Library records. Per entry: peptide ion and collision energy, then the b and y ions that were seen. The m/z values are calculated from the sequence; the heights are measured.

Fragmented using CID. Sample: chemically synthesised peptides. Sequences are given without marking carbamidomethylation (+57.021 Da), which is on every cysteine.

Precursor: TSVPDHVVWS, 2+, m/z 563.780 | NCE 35
-----
189.087,3 <b2>
288.155,5 <b3>
292.129,37 <y2>
391.198,2 <y3>
418.219,4 <b8^2>
420.206,4 <y7^2>
469.740,17 <y8^2>
490.266,2 <y4>
511.259,84 <b9^2>
513.256,2 <y9^2>
637.294,1 <b6>
736.362,7 <b7>
835.431,100 <b8>
839.405,72 <y7>
938.473,12 <y8>
1021.510,10 <b9>
-----

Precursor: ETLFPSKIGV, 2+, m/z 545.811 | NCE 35
-----
175.108,2 <y2>
231.098,2 <b2>
300.689,2 <y6^2>
344.182,7 <b3>
374.224,2 <y7^2>
416.287,1 <y4>
430.766,2 <y8^2>
458.761,1 <b8^2>
481.289,1 <y9^2>
487.271,8 <b9^2>
491.250,19 <b4>
503.319,3 <y5>
600.372,100 <y6>
747.440,15 <y7>
803.430,1 <b7>
860.524,4 <y8>
916.514,3 <b8>
973.535,5 <b9>
-----

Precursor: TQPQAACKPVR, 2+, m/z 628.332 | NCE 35
-----
230.114,5 <b2>
371.240,3 <y3>
401.224,1 <y7^2>
499.335,4 <y4>
513.779,100 <y9^2>
526.262,1 <b5>
577.809,2 <y10^2>
597.299,3 <b6>
659.366,3 <y5>
730.403,5 <y6>
801.440,6 <y7>
885.425,1 <b8>
929.499,1 <y8>
1026.551,20 <y9>
1081.546,2 <b10>
-----

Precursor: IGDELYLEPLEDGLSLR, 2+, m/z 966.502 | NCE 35
-----
375.235,2 <y3>
415.182,3 <b4>
500.277,1 <y9^2>
528.266,4 <b5>
545.341,6 <y5>
660.367,5 <y6>
691.330,11 <b6>
759.414,2 <y13^2>
789.410,3 <y7>
804.414,11 <b7>
902.494,1 <y8>
933.456,32 <b8>
999.547,100 <y9>
1128.589,47 <y10>
1143.593,2 <b10>
1241.674,35 <y11>
1272.636,3 <b11>
1387.663,3 <b12>
1404.737,23 <y12>
1517.821,2 <y13>
1557.768,3 <b14>
-----